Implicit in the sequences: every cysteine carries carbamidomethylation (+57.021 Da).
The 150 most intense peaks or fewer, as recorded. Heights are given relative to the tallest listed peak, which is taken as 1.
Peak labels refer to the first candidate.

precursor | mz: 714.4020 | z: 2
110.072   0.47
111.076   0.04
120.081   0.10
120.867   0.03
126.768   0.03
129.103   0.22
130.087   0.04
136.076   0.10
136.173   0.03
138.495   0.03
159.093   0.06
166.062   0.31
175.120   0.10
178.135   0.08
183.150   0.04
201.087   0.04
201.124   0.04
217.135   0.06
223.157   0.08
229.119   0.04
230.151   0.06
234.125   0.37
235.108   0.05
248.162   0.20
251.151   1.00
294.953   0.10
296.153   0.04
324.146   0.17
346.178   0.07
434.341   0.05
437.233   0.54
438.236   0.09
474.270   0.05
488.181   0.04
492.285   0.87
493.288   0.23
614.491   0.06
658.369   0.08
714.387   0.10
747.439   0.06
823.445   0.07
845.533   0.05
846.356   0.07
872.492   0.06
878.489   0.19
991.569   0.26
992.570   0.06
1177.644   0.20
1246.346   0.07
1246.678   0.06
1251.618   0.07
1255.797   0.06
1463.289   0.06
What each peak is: 248.162 = y2; 492.285 = y4; 747.439 = y7; 878.489 = y8; 991.569 = y9; 1177.644 = y10; 251.151 = b2; 437.233 = b3; 129.103 = y1-18; 130.087 = y1-17; 230.151 = y2-18; 474.270 = y4-18; 223.157 = a2; 296.153 = internal-HW-28; 324.146 = internal-HW; 346.178 = internal-PFT; 110.072 = imm(H); 120.081 = imm(F); 159.093 = imm(W); 111.076 = imm(H) 13C; 438.236 = b3 13C; 493.288 = y4 13C; 992.570 = y9 13C
Sequence: IHWLMAALPFTK
Posterior probability: 99%
Molecular formula: C70H106N16O14S
Calculated monoisotopic mass: 1426.7795 Da
Source protein: Protein GPR107 (GPR107, Q5VW38)
Observed mass: 1426.789 Da
Order taken from the database: I1-H2, A6-L8, P9-F10, T11-K12

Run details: Taxonomy: Homo sapiens. The enzyme used for digestion was trypsin. Precursors were fragmented using HCD.